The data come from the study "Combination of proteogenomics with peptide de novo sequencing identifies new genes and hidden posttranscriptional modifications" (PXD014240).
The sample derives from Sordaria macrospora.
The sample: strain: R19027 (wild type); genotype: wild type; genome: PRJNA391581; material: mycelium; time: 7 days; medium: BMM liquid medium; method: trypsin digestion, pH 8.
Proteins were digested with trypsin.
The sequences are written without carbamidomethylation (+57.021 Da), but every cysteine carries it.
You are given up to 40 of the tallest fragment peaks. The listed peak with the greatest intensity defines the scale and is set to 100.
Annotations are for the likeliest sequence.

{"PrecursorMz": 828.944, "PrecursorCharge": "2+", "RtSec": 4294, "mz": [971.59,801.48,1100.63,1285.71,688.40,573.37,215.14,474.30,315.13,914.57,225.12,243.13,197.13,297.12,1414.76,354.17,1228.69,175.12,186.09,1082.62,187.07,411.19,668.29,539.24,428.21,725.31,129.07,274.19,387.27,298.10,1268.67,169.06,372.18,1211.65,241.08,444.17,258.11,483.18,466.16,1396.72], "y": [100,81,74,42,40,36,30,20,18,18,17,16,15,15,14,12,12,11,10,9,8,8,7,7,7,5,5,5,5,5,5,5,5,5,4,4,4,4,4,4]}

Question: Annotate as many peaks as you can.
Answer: 169.06 is internal EG-H2O; 175.12 is y(1); 186.09 is internal GQ; 187.07 is internal EG; 215.14 is a(2); 225.12 is b(2)-H2O; 243.13 is b(2); 258.11 is internal QE; 274.19 is y(2); 297.12 is internal EGQ-H2O; 315.13 is internal EGQ; 354.17 is b(3)-H2O; 372.18 is b(3); 387.27 is y(3); 411.19 is b(4)-H2O; 428.21 is internal LEGQ; 444.17 is internal EGQE; 474.30 is y(4); 539.24 is b(5)-H2O; 573.37 is y(5); 668.29 is b(6)-H2O; 688.40 is y(6); 725.31 is b(7)-H2O; 801.48 is y(7); 914.57 is y(8); 971.59 is y(9); 1082.62 is y(10)-H2O; 1100.63 is y(10); 1228.69 is y(11); 1285.71 is y(12); 1414.76 is y(13)

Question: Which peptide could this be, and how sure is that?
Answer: ELEGQEGILDVSLVR [near certain, 99%]

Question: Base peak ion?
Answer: You are looking at y(9) at m/z 971.59, which corresponds to the last 9 residues (GILDVSLVR), charge 1+.